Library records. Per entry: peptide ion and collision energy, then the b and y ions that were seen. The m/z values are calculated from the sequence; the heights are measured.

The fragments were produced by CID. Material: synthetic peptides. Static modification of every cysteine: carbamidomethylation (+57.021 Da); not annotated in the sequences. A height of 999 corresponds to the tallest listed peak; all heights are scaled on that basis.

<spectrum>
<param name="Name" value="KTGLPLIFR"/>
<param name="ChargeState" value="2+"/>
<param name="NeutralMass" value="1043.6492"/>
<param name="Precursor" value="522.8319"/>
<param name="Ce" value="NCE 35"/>
<mz_array>175.119 230.150 322.187 323.208 400.255 435.271 458.784 548.355 610.392 645.408 723.476 758.492 815.514 870.545 916.561</mz_array>
<intensity_array>10 70 40 30 190 30 10 20 10 929 40 40 529 30 999</intensity_array>
<ann>"y1" "b2" "y2" "y5²⁺" "b4" "y3" "y8²⁺" "y4" "b6" "y5" "b7" "y6" "y7" "b8" "y8"</ann>
</spectrum>

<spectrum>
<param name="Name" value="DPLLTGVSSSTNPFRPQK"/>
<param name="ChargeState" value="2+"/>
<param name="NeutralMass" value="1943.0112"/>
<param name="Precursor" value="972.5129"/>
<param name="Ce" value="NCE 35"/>
<mz_array>326.171 372.224 439.255 528.325 540.303 581.304 597.324 624.820 696.393 753.389 772.446 783.425 809.931 866.473 870.457 886.489 899.460 914.999 957.489 987.537 1074.569 1161.601 1172.579 1248.633 1347.702 1404.723 1505.771 1572.802 1618.855</mz_array>
<intensity_array>20 50 20 20 30 10 20 10 50 50 150 20 80 70 10 50 30 999 20 30 50 70 20 180 30 90 90 110 30</intensity_array>
<ann>"b3" "y3" "b4" "y4" "b5" "y10²⁺" "b6" "y11²⁺" "b7" "y14²⁺" "y6" "b8" "y15²⁺" "y16²⁺" "b9" "y7" "b17²⁺" "y17²⁺" "b10" "y8" "y9" "y10" "b12" "y11" "y12" "y13" "y14" "b15" "y15"</ann>
</spectrum>

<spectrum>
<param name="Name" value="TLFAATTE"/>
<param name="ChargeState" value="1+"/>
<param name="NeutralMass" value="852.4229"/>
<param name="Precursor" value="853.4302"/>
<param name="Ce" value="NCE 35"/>
<mz_array>249.108 350.156 421.193 433.245 492.230 504.282 605.329 639.298 706.377 752.383</mz_array>
<intensity_array>57 86 86 228 200 599 999 457 970 57</intensity_array>
<ann>"y2" "y3" "y4" "b4" "y5" "b5" "b6" "y6" "b7" "y7"</ann>
</spectrum>

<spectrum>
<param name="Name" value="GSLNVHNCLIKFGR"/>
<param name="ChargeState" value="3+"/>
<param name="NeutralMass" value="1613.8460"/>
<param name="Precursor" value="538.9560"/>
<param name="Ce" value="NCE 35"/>
<mz_array>175.119 254.156 258.145 310.698 361.683 367.240 372.188 379.209 441.698 447.255 471.256 498.240 504.276 507.304 554.782 572.806 608.315 618.830 620.388 622.340 679.362 720.874 722.358 733.472 735.904 779.420 882.389 893.503 995.473 1007.545 1108.557</mz_array>
<intensity_array>10 20 10 20 10 20 30 110 30 60 60 50 270 200 20 999 50 20 110 390 629 40 20 30 110 20 10 20 20 20 20</intensity_array>
<ann>"y1" "y4²⁺" "b3" "y5²⁺" "b7²⁺" "y6²⁺" "b4" "y3" "b8²⁺" "y7²⁺" "b5" "b9²⁺" "y8²⁺" "y4" "b10²⁺" "y9²⁺" "b6" "b11²⁺" "y5" "y10²⁺" "y11²⁺" "b13²⁺" "b7" "y6" "y12²⁺" "y13²⁺" "b8" "y7" "b9" "y8" "b10"</ann>
</spectrum>

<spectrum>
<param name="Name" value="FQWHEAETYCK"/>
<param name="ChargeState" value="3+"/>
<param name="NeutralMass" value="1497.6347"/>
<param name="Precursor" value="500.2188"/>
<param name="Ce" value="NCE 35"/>
<mz_array>276.134 286.131 300.140 307.143 350.652 364.661 386.171 400.180 450.692 462.214 464.701 470.207 515.225 519.221 571.254 599.273 612.261 676.772 700.297 771.334 799.352 900.377 928.395</mz_array>
<intensity_array>200 20 10 20 30 30 50 40 30 20 70 60 10 20 110 30 999 80 80 30 10 30 10</intensity_array>
<ann>"b2" "y4²⁺" "b4²⁺" "y2" "y5²⁺" "b5²⁺" "y6²⁺" "b6²⁺" "y7²⁺" "b3" "b7²⁺" "y3" "b8²⁺" "y8²⁺" "y4" "b4" "y9²⁺" "b10²⁺" "y5" "y6" "b6" "y7" "b7"</ann>
</spectrum>

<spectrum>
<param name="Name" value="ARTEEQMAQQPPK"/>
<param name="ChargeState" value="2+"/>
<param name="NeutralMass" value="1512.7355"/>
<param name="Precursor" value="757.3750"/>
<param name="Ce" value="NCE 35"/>
<mz_array>244.166 341.218 458.236 459.211 469.277 523.240 587.278 597.336 635.796 668.373 715.337 799.413 846.377 917.415 927.472 1045.473 1056.514 1173.532 1286.604</mz_array>
<intensity_array>60 400 40 20 20 20 120 20 30 40 50 20 90 110 50 200 40 999 30</intensity_array>
<ann>"y2" "y3" "b4" "b8²⁺" "y4" "b9²⁺" "b5" "y5" "b11²⁺" "y6" "b6" "y7" "b7" "b8" "y8" "b9" "y9" "b10" "y11"</ann>
</spectrum>

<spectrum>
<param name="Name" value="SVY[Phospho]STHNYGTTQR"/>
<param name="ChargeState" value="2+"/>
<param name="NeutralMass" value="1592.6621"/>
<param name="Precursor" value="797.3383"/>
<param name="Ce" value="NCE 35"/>
<mz_array>303.178 404.225 420.204 430.137 488.733 505.273 517.169 539.257 545.206 562.294 582.773 595.729 618.217 646.253 704.288 710.282 725.358 753.822 755.276 839.401 869.319 976.460 1032.382 1077.507 1089.404 1164.539 1190.451 1291.499 1407.569 1419.558</mz_array>
<intensity_array>80 160 20 250 80 110 80 50 40 699 90 10 30 20 849 90 709 130 430 999 420 709 519 320 110 410 30 10 100 70</intensity_array>
<ann>"y2" "y3" "y7²⁺" "b3" "y8²⁺" "y4" "b4" "y9²⁺" "b9²⁺" "y5" "y10²⁺" "b10²⁺" "b5" "b11²⁺" "y11²⁺" "b12²⁺" "y6" "y12²⁺" "b6" "y7" "b7" "y8" "b8" "y9" "b9" "y10" "b10" "b11" "y11" "b12"</ann>
</spectrum>

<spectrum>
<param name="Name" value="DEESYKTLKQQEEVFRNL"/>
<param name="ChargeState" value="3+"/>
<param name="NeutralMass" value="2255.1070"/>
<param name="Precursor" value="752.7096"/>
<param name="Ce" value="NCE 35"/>
<mz_array>245.077 246.145 324.695 374.119 402.246 461.151 517.767 547.772 549.314 581.796 611.801 624.215 645.844 648.383 675.830 702.386 777.425 804.873 816.957 853.357 854.407 898.489 906.468 927.941 942.005 966.441 1006.526 1034.526 1063.013 1094.536 1162.585 1222.595 1290.680 1403.764 1504.812</mz_array>
<intensity_array>180 40 10 130 180 90 30 20 599 90 200 110 500 549 130 380 739 120 899 130 170 589 669 40 999 310 430 440 90 220 180 50 30 20 10</intensity_array>
<ann>"b2" "y2" "y5²⁺" "b3" "y3" "b4" "y8²⁺" "b9²⁺" "y4" "y9²⁺" "b10²⁺" "b5" "y10²⁺" "y5" "b11²⁺" "y11²⁺" "y6" "b13²⁺" "y13²⁺" "b7" "b14²⁺" "y14²⁺" "y7" "b15²⁺" "y15²⁺" "b8" "y16²⁺" "y8" "b17²⁺" "b9" "y9" "b10" "y10" "y11" "y12"</ann>
</spectrum>